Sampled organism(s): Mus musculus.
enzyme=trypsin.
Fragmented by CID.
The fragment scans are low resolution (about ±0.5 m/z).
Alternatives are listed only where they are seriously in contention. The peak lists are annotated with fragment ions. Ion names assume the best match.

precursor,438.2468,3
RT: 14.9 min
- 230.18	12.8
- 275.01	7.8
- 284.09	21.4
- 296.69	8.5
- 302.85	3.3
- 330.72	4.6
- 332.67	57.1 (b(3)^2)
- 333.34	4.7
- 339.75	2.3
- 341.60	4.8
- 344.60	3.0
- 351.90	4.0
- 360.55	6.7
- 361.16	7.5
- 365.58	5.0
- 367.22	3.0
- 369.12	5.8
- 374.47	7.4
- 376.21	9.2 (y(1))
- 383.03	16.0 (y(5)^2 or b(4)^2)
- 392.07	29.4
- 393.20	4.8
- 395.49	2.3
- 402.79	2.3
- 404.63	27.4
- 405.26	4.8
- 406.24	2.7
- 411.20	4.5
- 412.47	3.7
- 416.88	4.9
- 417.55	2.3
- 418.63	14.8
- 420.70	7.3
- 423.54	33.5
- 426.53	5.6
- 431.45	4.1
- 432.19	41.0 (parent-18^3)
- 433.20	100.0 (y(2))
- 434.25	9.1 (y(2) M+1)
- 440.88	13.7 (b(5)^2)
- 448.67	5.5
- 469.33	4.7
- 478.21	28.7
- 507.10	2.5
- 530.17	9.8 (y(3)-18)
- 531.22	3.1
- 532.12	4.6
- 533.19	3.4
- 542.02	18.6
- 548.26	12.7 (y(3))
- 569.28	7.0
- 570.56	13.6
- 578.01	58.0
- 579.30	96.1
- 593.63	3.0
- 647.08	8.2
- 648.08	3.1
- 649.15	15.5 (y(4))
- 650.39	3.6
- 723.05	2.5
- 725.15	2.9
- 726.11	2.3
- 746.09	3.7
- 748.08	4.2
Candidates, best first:
* [TMT6plex]-YRDTDGK[TMT6plex] [99%]
Modified residues: a TMT 6/10/11-plex tag on the N-terminus and a TMT 6/10/11-plex tag on K7 | Elemental formula: C51[13C]8H95N13[15N]2O18 | Precursor mass error: -0.2 ppm | Matched intensity: 34% | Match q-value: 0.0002 | From protein: 6-phosphogluconate dehydrogenase, decarboxylating (Pgd, Q9DCD0) | Protein positions: 242-248 | Organism: Mus musculus | Order taken from the database: Y1-D3